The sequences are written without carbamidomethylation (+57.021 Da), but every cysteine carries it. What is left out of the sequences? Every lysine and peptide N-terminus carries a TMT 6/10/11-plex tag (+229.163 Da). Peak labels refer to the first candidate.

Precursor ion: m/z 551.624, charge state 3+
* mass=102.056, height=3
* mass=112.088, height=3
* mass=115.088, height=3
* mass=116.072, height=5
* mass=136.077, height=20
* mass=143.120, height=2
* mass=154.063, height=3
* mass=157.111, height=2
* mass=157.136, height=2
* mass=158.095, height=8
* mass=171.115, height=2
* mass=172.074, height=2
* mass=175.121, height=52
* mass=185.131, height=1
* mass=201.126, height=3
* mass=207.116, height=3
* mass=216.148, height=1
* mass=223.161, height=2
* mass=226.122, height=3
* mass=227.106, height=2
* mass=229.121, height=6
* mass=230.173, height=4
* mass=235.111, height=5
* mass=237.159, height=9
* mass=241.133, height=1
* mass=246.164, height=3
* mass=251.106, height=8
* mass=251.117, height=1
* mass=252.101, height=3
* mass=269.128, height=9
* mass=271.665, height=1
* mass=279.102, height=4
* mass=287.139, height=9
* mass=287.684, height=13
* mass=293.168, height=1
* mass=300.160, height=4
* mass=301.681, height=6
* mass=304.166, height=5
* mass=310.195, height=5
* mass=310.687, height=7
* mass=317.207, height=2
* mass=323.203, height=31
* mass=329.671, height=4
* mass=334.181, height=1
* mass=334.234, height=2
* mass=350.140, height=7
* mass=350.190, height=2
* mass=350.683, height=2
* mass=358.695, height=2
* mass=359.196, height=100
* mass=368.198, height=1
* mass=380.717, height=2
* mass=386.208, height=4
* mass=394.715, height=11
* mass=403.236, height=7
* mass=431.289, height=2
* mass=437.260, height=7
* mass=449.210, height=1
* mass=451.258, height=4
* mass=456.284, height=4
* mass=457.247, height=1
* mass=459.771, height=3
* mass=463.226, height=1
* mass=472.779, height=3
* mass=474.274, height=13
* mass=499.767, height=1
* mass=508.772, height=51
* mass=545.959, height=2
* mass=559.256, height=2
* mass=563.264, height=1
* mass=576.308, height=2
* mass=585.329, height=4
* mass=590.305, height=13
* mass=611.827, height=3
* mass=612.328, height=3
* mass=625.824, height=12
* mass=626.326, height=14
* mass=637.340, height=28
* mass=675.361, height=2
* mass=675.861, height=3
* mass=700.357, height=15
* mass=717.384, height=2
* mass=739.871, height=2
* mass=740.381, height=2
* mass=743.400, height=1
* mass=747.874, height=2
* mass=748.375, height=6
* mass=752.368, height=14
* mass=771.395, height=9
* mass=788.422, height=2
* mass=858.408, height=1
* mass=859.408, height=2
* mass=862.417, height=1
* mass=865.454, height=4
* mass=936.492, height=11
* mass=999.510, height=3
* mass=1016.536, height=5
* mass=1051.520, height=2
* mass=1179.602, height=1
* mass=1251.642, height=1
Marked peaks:
- 175.121: y1 +R
- 304.166: y2 +E
- 403.236: y3 +V
- 474.274: y4 +A
- 637.340: y5 +Y
- 752.368: y6 +D
- 865.454: y7 +I
- 936.492: y8 +A
- 1051.520: y9 +D
- 317.207: b1 +S
- 237.159: b2 2+ +R
- 301.681: b3 2+ +E
- 717.384: b4 +D
- 359.196: b4 2+
- 788.422: b5 +A
- 394.715: b5 2+
- 451.258: b6 2+ +I
- 1016.536: b7 +D
- 508.772: b7 2+
- 1179.602: b8 +Y
- 590.305: b8 2+
- 625.824: b9 2+ +A
- 675.361: b10 2+ +V
- 157.111: y1-H2O
- 158.095: y1-NH3
- 287.139: y2-NH3
- 386.208: y3-NH3
- 457.247: y4-NH3
- 456.284: b2-NH3
- 585.329: b3-NH3
- 293.168: b3-NH3 2+
- 700.357: b4-NH3
- 350.190: b4-H2O 2+
- 350.683: b4-NH3 2+
- 771.395: b5-NH3
- 999.510: b7-NH3
- 499.767: b7-H2O 2+
- 143.120: internal AV-CO
- 157.136: internal AI-CO
- 171.115: internal AV
- 185.131: internal AI
- 201.126: internal ID-CO
- 207.116: internal YA-CO
- 229.121: internal ID
- 235.111: internal YA
- 251.106: internal DY-CO
- 279.102: internal DY
- 300.160: internal DAI
- 334.181: internal YAV
- 350.140: internal DYA
- 449.210: internal DYAV
- 463.226: internal AIDY
- 102.056: Imm-E
- 112.088: Imm-R-NH3
- 136.077: Imm-Y
- 230.173: whole tag
- 626.326: b9 2+ isotope
- 675.861: b10 2+ isotope
Best match: SREDAIDYAVER
Probability correct: 99%
Mods: only the fixed ones | Calculated monoisotopic mass: 1651.8369 Da | Intensity explained: 77% | Bond coverage: 11 of 11 | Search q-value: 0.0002 | Precursor neutral mass: 1651.850 Da

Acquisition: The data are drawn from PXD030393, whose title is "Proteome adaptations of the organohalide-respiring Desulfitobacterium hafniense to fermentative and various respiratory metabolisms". Species of origin: Desulfitobacterium hafniense DCB-2. Experimental condition: strain: DCB-2; material: cells; extract: OFF-Gel peptide fraction; fraction: 01. Protease used: trypsin. The instrument in this experiment was Orbitrap Fusion Lumos; ions were fragmented by HCD.